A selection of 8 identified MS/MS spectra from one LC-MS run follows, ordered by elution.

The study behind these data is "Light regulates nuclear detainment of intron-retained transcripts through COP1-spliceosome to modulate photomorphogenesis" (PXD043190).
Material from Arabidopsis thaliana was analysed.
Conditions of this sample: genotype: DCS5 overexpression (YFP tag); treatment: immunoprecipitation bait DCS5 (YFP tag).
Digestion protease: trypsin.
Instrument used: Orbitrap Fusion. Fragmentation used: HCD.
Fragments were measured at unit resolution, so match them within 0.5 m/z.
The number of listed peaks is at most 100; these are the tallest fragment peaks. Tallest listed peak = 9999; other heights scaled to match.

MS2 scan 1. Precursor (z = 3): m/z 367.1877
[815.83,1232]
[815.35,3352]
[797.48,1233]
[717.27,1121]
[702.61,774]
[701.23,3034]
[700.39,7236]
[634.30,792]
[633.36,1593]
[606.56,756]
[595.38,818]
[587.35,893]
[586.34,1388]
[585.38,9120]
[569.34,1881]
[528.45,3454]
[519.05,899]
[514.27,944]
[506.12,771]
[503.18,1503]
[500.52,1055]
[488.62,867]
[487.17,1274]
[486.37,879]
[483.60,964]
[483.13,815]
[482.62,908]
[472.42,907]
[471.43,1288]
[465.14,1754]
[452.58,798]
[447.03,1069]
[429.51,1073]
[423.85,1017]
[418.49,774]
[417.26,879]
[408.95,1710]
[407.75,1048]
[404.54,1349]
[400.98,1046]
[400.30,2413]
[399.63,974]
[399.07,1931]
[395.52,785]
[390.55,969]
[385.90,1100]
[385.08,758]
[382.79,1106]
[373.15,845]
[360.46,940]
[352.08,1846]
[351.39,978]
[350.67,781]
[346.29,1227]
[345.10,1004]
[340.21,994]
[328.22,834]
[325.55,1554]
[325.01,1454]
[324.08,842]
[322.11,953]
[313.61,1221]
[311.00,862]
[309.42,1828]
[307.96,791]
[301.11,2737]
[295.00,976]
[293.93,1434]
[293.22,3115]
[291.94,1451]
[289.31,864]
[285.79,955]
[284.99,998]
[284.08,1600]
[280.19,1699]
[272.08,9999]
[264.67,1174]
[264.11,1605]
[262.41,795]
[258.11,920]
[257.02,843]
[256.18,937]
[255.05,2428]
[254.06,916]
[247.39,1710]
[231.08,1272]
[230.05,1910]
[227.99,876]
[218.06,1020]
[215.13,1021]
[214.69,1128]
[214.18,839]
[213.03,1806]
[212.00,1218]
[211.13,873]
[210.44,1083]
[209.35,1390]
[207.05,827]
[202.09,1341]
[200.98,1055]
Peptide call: VANDDGGAKPR
Probability: 0.99
Chemical formula: C44H74N16O17; Share of listed intensity explained: 29%
Matched peaks: 272.08 (y2) | 471.43 (y4) | 528.45 (y5) | 264.67 (y5²⁺) | 585.38 (y6) | 293.22 (y6²⁺) | 815.35 (y8) | 400.30 (y3 or b4) | 700.39 (y7 or b8) | 586.34 (y6 13C)

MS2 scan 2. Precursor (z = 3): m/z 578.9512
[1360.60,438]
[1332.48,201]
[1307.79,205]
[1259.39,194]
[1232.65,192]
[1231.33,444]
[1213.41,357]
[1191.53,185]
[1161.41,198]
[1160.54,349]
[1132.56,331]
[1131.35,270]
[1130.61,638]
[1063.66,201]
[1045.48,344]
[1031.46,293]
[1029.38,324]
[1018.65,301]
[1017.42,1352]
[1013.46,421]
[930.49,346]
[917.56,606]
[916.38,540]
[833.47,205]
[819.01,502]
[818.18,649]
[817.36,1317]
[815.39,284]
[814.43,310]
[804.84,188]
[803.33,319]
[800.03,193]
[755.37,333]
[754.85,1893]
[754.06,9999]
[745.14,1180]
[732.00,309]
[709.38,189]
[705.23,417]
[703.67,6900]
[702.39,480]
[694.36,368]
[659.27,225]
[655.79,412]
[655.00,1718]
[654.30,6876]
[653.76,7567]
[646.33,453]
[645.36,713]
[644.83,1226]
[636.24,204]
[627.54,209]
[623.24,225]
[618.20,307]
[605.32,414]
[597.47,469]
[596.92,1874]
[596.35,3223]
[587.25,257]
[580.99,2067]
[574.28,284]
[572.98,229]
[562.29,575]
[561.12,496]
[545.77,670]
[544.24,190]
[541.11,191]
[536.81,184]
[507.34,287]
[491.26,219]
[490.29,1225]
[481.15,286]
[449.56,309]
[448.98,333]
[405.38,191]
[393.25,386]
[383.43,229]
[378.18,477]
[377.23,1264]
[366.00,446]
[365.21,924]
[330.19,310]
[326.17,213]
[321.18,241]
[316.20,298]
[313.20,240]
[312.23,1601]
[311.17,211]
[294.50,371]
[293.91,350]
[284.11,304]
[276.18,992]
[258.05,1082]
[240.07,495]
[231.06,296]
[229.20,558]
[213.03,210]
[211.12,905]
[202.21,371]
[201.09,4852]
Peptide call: EVTVDTEREADITEK
Probability: 0.99
Chemical formula: C71H119N19O31; Share of listed intensity explained: 52%
Matched peaks: 276.18 (y2) | 377.23 (y3) | 490.29 (y4) | 605.32 (y5) | 545.77 (y9²⁺) | 1191.53 (y10) | 596.35 (y10²⁺) | 653.76 (y11²⁺) | 703.67 (y12²⁺) | 754.06 (y13²⁺) | 229.20 (b2) | 330.19 (b3) | 544.24 (b5) | 645.36 (b6) | 930.49 (b8) | 1130.61 (b10) | 644.83 (y11-H2O²⁺) | 745.14 (y13-H2O²⁺) | 211.12 (b2-H2O) | 312.23 (b3-H2O) | 201.09 (a2) | 491.26 (y4 13C)

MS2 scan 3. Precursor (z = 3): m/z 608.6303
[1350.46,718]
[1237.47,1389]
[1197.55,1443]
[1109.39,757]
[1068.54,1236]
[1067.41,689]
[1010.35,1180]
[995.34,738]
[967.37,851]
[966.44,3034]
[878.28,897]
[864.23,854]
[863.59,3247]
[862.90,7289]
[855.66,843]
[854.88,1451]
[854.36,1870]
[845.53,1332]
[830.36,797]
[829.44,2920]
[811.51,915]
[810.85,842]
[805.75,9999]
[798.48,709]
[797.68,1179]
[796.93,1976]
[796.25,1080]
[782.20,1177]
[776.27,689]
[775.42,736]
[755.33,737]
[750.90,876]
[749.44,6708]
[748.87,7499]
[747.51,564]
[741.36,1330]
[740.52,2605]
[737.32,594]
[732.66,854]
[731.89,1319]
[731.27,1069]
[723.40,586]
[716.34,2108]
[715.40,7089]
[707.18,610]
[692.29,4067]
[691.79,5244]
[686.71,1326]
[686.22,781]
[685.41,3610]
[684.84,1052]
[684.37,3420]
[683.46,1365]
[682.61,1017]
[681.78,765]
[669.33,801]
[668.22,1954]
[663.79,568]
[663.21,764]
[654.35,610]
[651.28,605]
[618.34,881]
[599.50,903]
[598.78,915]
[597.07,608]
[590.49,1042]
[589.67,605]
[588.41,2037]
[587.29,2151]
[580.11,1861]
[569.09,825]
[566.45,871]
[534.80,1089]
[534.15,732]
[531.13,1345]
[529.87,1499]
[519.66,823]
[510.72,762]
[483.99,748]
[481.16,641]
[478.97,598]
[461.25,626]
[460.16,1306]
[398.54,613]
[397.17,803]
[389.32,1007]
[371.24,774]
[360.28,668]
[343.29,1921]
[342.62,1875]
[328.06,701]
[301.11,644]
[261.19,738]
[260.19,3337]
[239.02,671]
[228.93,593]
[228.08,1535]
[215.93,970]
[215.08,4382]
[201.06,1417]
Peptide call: VDLNGEETHNPSAAELK
Probability: 0.99
Chemical formula: C76H122N22O30; Share of listed intensity explained: 40%
Matched peaks: 260.19 (y2) | 389.32 (y3) | 460.16 (y4) | 618.34 (y6) | 715.40 (y7) | 829.44 (y8) | 966.44 (y9) | 483.99 (y9²⁺) | 1067.41 (y10) | 598.78 (y11²⁺) | 663.79 (y12²⁺) | 691.79 (y13²⁺) | 748.87 (y14²⁺) | 805.75 (y15²⁺) | 862.90 (y16²⁺) | 215.08 (b2) | 328.06 (b3) | 995.34 (b9) | 1109.39 (b10) | 371.24 (y3-H2O) | 654.35 (y12-H2O²⁺) | 481.16 (b5-H2O) | 716.34 (y7 13C) | 967.37 (y9 13C)

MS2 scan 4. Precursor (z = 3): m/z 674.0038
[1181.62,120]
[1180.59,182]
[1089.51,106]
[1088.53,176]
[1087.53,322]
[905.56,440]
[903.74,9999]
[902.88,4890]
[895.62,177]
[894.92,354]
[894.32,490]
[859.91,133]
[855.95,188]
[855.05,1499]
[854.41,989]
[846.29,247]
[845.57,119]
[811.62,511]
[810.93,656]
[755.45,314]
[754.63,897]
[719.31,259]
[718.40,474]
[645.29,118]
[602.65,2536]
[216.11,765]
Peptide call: SKPSLGNRPSYDWSNVGR
Probability: 0.90
Chemical formula: C87H134N28O28; Share of listed intensity explained: 45%
Matched peaks: 718.40 (y6) | 1180.59 (y10) | 754.63 (y13²⁺) | 810.93 (y14²⁺) | 854.41 (y15²⁺) | 902.88 (y16²⁺) | 602.65 (y16³⁺) | 216.11 (b2) | 894.92 (b16²⁺) | 719.31 (y6 13C) | 1181.62 (y10 13C)

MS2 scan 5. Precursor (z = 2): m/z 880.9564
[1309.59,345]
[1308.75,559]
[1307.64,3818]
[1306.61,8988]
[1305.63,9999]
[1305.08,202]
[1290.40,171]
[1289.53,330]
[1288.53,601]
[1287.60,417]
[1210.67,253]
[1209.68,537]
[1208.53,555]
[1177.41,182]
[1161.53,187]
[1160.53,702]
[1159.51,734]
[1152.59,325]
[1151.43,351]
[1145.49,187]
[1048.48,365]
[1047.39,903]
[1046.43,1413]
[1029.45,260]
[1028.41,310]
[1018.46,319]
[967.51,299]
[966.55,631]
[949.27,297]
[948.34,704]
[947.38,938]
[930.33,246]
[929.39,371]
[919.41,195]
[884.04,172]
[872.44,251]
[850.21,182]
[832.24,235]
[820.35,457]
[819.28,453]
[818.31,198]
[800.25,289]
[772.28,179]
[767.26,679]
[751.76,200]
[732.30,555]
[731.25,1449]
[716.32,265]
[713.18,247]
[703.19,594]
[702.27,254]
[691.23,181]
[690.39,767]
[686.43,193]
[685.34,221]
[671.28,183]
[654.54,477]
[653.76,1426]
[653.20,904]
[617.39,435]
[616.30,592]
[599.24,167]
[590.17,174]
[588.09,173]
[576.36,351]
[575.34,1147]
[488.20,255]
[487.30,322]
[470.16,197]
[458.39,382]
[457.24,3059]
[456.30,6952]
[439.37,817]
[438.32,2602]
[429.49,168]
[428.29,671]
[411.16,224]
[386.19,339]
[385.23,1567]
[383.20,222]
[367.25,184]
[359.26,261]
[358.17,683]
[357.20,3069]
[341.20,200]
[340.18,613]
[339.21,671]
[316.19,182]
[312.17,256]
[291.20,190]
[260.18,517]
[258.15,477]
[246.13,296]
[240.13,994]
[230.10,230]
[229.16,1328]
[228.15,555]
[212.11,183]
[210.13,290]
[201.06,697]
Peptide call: VEKVPGGQFEDSEVLK
Probability: 0.99
Chemical formula: C78H125N19O27; Share of listed intensity explained: 53%
Matched peaks: 260.18 (y2) | 359.26 (y3) | 575.34 (y5) | 690.39 (y6) | 966.55 (y8) | 1208.53 (y11) | 1305.63 (y12) | 653.76 (y12²⁺) | 229.16 (b2) | 357.20 (b3) | 456.30 (b4) | 1287.60 (y12-H2O) | 339.21 (b3-H2O) | 438.32 (b4-H2O) | 201.06 (a2) | 428.29 (a4) | 358.17 (b3 13C) | 439.37 (b4-H2O 13C) | 691.23 (y6 13C) | 967.51 (y8 13C) | 1306.61 (y12 13C)

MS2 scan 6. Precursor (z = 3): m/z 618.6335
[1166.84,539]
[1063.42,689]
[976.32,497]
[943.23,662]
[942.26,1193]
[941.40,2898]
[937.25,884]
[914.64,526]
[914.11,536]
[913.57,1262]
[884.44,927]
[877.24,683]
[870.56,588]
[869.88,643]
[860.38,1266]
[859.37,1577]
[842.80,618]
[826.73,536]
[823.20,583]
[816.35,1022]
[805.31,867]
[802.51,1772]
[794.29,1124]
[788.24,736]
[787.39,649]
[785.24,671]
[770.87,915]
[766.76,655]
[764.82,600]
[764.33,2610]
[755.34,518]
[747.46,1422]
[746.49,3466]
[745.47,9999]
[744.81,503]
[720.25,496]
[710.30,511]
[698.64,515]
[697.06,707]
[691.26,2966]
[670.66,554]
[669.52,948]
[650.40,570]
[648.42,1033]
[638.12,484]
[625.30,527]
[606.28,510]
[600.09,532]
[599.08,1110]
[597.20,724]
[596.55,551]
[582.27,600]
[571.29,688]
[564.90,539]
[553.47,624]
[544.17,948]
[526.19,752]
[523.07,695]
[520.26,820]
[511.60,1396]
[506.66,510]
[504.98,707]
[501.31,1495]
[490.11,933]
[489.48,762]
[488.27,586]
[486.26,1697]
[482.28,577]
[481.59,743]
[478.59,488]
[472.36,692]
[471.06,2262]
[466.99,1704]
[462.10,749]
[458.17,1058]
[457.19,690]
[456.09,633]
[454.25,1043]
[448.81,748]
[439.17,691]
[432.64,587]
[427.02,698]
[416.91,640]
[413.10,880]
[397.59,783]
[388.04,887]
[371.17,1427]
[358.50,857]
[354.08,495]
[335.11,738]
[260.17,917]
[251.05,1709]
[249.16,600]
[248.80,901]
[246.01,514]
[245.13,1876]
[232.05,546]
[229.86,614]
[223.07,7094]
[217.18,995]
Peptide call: SYDYHQM[Oxidation]PAPFIQIK
Probability: 0.99
Chemical formula: C86H124N20O24S; Share of listed intensity explained: 34%
Matched peaks: 260.17 (y2) | 501.31 (y4) | 648.42 (y5) | 745.47 (y6) | 913.57 (y8) | 802.51 (y13²⁺) | 251.05 (b2) | 794.29 (b6) | 941.40 (b7) | 471.06 (b7²⁺) | 223.07 (a2) | 746.49 (y6 13C) | 942.26 (b7 13C)

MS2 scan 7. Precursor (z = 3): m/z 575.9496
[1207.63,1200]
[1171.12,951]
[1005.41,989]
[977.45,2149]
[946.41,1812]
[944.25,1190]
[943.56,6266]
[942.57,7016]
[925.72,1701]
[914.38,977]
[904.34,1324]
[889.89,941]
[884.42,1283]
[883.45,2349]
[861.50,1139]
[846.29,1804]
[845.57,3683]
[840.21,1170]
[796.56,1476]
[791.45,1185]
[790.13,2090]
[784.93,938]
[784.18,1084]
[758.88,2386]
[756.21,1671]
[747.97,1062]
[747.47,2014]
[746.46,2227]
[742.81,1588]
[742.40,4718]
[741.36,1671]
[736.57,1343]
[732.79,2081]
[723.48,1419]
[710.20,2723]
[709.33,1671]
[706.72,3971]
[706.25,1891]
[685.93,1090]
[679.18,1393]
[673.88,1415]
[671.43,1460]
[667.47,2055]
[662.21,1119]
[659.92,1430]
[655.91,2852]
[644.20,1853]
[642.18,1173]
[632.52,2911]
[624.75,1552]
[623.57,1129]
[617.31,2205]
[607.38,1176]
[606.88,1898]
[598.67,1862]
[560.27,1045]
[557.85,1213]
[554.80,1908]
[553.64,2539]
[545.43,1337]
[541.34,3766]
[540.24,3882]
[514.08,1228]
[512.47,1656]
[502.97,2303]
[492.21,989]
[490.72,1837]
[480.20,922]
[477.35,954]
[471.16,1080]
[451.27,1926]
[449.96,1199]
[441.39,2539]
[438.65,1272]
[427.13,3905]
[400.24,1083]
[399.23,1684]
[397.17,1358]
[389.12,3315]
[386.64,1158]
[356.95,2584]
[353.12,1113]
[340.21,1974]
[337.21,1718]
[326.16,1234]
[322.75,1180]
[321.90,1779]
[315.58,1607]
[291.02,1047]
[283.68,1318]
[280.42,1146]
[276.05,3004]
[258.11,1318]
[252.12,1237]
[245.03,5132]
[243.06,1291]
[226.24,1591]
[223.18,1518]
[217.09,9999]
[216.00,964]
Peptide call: DEAM[Oxidation]AHIPVEDLIEK
Probability: 0.99
Chemical formula: C74H120N18O27S; Share of listed intensity explained: 24%
Matched peaks: 276.05 (y2) | 389.12 (y3) | 617.31 (y5) | 746.46 (y6) | 845.57 (y7) | 942.57 (y8) | 632.52 (y11²⁺) | 741.36 (y13²⁺) | 245.03 (b2) | 784.18 (b7) | 441.39 (b8²⁺) | 490.72 (b9²⁺) | 217.09 (a2)

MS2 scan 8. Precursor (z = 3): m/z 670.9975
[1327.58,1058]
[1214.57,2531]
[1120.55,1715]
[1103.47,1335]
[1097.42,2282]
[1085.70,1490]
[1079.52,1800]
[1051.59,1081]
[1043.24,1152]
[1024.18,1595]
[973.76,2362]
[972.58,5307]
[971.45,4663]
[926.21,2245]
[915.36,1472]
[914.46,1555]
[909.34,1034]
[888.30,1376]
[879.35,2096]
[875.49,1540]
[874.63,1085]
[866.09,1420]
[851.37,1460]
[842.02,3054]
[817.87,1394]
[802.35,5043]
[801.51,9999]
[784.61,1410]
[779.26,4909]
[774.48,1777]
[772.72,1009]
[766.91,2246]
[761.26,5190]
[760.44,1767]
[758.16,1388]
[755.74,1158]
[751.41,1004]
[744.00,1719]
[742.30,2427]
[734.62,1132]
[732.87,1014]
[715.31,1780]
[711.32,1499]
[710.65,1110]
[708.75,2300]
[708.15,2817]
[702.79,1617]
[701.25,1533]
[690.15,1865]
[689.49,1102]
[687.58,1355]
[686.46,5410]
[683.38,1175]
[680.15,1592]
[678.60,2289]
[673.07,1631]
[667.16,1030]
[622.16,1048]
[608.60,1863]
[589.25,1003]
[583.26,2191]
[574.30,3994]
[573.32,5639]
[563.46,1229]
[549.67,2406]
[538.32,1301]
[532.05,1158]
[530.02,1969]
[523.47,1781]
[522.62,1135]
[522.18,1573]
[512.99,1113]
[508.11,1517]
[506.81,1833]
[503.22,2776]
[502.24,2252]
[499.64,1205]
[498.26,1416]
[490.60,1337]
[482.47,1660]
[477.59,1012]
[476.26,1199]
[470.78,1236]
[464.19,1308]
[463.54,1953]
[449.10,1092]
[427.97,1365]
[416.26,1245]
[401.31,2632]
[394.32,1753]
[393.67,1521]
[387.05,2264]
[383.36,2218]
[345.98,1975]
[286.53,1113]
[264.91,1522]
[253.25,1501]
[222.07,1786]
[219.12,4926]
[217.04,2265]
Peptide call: M[Oxidation]VGSDDSAFNGLDLATLIR
Probability: 0.99
Chemical formula: C85H139N23O31S; Share of listed intensity explained: 30%
Matched peaks: 401.31 (y3) | 502.24 (y4) | 573.32 (y5) | 686.46 (y6) | 801.51 (y7) | 914.46 (y8) | 971.45 (y9) | 1085.70 (y10) | 708.15 (b7) | 779.26 (b8) | 1097.42 (b11) | 761.26 (b8-H2O) | 219.12 (a2) | 687.58 (y6 13C) | 802.35 (y7 13C)